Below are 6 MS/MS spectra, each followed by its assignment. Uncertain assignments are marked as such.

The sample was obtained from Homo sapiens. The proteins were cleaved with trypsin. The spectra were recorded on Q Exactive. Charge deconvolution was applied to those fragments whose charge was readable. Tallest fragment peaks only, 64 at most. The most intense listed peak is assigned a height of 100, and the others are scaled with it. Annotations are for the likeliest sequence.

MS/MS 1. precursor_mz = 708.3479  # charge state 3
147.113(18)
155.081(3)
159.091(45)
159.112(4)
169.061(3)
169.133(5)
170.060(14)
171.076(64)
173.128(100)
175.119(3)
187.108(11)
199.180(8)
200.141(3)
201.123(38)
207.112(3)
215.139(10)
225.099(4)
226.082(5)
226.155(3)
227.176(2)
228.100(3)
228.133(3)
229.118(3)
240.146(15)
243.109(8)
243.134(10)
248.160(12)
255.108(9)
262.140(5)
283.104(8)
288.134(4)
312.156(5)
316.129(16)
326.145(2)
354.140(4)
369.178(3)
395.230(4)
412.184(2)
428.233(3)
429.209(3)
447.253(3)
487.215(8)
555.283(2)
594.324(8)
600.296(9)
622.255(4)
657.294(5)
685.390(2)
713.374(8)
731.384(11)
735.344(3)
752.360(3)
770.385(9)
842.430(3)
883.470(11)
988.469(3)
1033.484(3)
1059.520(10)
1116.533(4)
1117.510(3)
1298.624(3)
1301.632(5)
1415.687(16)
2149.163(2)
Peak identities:
- 147.11: y1 +K
- 248.16: y2 +T
- 395.23: y3 +F
- 770.39: y6 +LMM
- 883.47: y7 +L
- 1298.62: y10 +DYH
- 201.12: b2 +SL
- 312.16: b3-H2O
- 369.18: b4-H2O
- 173.13: a2
- 243.11: internal-GGGA
Sequence: SLEGGGAGPVDYHLLMMFTK
Est. probability: 90%
PTMs: none | Molecular formula: C95H147N23O28S2 | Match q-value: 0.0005 | Organism: Homo sapiens | Neutral mass: 2122.022 Da

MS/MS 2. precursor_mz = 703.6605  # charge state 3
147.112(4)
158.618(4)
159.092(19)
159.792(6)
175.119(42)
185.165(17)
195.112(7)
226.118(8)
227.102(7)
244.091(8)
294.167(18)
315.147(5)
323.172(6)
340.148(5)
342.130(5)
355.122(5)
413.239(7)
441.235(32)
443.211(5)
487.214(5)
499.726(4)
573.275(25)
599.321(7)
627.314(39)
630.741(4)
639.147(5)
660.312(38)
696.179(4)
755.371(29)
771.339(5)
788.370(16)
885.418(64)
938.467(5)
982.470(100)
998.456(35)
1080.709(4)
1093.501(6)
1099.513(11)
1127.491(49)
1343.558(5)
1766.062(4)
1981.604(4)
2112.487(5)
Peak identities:
- 175.12: y1 +R
- 1127.49: y8
- 885.42: b7
- 443.21: b7++
- 982.47: b8 +P
- 226.12: internal-QP
- 159.09: imm W
Sequence: EAQKWNQPWLEFDMMR
Est. probability: 60%
Neutral mass: 2107.960 Da

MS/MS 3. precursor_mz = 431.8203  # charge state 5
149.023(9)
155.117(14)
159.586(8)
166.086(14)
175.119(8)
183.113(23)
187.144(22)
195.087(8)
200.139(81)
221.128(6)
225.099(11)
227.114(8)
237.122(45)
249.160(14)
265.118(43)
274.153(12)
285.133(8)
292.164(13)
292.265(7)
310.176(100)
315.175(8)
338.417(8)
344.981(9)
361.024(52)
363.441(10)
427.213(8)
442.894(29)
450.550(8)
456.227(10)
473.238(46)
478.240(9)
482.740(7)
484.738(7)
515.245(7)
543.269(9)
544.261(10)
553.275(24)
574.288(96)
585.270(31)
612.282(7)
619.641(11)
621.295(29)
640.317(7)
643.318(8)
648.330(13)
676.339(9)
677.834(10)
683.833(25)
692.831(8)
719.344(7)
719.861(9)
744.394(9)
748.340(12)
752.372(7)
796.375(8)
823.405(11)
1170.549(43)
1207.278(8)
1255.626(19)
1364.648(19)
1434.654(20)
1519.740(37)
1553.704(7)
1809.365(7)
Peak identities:
- 310.18: y2 +YK
- 473.24: y3 +Y
- 237.12: y3++
- 574.29: y4 +T
- 744.39: y6 +GI
- 484.74: y8++ +SH
- 553.28: y9++ +H
- 619.64: y15+++
- 643.32: y16+++ +A
- 292.16: y2-H2O
- 544.26: y9-H2O++
- 1170.55: b10-NH3
- 200.14: a2
- 195.09: internal-HG
- 225.10: internal-HS
- 265.12: internal-YT
- 285.13: internal-FH
- 315.18: internal-ASR
Sequence: NLASRPYTFHSHGITYYK
Est. probability: 90%
PTMs: none | Molecular formula: C100H143N27O27 | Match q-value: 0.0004 | Organism: Homo sapiens | Neutral mass: 2154.065 Da

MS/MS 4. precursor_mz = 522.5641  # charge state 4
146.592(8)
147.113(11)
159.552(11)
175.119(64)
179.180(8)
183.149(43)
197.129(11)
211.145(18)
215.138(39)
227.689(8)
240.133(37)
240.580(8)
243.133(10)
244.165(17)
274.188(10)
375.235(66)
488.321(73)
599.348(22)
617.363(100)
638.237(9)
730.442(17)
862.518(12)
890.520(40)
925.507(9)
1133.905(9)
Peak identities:
- 175.12: y1 +R
- 274.19: y2 +V
- 375.24: y3 +T
- 488.32: y4 +L
- 617.36: y5 +E
- 730.44: y6 +L
- 243.13: b2 +LE
- 599.35: y5-H2O
- 215.14: a2
- 183.15: internal-PL-CO
- 211.15: internal-PL
Sequence: LEKPLQVRPQAPLELTVR
Est. probability: 90%
PTMs: none | Molecular formula: C94H163N27O26 | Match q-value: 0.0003 | Organism: Homo sapiens | Neutral mass: 2086.227 Da

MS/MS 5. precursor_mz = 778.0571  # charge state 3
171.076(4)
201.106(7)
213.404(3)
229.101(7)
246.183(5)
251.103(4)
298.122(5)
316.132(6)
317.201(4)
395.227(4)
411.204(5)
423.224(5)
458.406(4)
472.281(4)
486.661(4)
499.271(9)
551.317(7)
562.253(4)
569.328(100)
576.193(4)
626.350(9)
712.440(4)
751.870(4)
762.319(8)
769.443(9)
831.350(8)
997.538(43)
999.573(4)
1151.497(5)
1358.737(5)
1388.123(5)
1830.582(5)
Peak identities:
- 997.54: y8
- 499.27: y8++
- 1151.50: b10
Sequence: GRQDSNSRYSALNVQHQMLK
Est. probability: 60%
Neutral mass: 2331.149 Da

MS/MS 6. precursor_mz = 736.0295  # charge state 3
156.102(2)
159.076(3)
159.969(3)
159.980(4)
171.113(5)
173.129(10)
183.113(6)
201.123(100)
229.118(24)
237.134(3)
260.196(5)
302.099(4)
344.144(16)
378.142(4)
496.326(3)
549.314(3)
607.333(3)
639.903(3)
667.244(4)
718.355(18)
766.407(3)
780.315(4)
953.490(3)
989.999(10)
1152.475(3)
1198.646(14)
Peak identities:
- 260.20: y2 +LK
- 496.33: y4 +HV
- 1198.65: y11
- 229.12: b2 +DL
- 344.14: b3 +D
- 201.12: a2
- 237.13: internal-HV
- 302.10: internal-DAD
Sequence: DLDADGNGHLSSSELAQHVLK
Est. probability: 90%
PTMs: none | Molecular formula: C92H148N28O35 | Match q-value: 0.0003 | Organism: Homo sapiens | Neutral mass: 2205.067 Da